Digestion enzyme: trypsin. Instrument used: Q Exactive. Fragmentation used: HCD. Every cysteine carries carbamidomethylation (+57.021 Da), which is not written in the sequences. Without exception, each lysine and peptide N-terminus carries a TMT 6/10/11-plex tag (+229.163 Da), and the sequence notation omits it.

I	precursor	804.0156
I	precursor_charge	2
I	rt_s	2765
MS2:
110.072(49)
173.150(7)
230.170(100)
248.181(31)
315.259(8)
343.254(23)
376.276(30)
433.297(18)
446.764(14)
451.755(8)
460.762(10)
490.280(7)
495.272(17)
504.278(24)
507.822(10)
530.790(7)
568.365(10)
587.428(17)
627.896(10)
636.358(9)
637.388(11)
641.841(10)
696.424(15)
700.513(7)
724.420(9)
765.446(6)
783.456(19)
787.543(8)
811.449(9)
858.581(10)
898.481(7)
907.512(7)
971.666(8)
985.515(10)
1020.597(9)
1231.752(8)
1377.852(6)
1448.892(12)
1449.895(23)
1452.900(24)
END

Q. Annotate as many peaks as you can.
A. y1 +K 376.28, y3 +ME 636.36, y6 +SAI 907.51, y7 +L 1020.60, b1 +K 587.43, b2 +L 700.51, b3 +S 787.54, b4 +A 858.58, b5 +I 971.67, b7 +ME 1231.75, tag ion 230.17

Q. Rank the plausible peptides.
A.
* KLSAIMEK	0.99

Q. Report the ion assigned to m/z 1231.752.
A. The ion b7 accounts for m/z 1231.752: the first 7 residues (KLSAIME), charge 1+.